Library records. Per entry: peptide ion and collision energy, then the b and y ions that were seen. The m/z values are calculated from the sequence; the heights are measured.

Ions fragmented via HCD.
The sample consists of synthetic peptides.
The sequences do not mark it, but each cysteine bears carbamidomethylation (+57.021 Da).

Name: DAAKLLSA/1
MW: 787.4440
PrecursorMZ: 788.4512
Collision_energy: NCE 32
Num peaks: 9
177.087 3 y2
187.071 12 b2
258.108 17 b3
386.203 37 b4
499.287 100 b5
531.350 12 y5
602.387 4 y6
612.372 50 b6
699.404 10 b7

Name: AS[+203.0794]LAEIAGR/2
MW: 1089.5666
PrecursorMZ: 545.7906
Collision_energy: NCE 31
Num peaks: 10
175.119 14 y1
232.140 13 y2
273.156 2 y5 2+
303.178 27 y3
308.674 1 y6 2+
365.216 15 y7 2+
416.262 59 y4
545.304 80 y5
616.341 100 y6
729.425 34 y7

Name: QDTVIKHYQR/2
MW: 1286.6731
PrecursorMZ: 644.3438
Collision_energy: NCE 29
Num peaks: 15
175.119 11 y1
244.093 22 b2
303.178 7 y2
345.140 11 b3
422.743 11 y6 2+
444.209 26 b4
466.241 33 y3
472.277 7 y7 2+
522.801 78 y8 2+
580.315 11 y9 2+
603.300 100 y4
731.395 96 y5
844.479 70 y6
943.547 7 y7
1044.595 22 y8

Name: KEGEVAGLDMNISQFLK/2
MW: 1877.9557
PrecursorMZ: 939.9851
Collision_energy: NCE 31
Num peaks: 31
147.113 59 y1
258.145 41 b2
260.197 79 y2
315.166 17 b3
407.265 76 y3
444.209 58 b4
535.324 30 y4
543.277 82 b5
572.769 7 b11 2+
614.314 94 b6
622.356 100 y5
629.311 7 b12 2+
671.336 25 b7
672.827 8 b13 2+
735.440 20 y6
736.856 7 b14 2+
784.420 49 b8
810.390 8 b15 2+
849.483 24 y7
899.447 55 b9
980.523 41 y8
1030.487 13 b10
1095.550 61 y9
1144.530 25 b11
1208.634 24 y10
1257.614 28 b12
1265.656 66 y11
1336.693 62 y12
1435.761 17 y13
1472.705 6 b14
1621.825 21 y15

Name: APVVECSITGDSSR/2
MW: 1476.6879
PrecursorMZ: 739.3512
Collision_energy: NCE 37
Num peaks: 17
169.097 100 b2
175.119 18 y1
262.151 6 y2
268.166 60 b3
349.183 65 y3
367.234 14 b4
464.210 3 y4
496.277 4 b5
521.231 21 y5
622.279 34 y6
735.363 21 y7
822.395 35 y8
982.426 70 y9
1111.468 99 y10
1210.537 88 y11
1309.605 30 y12
1406.658 2 y13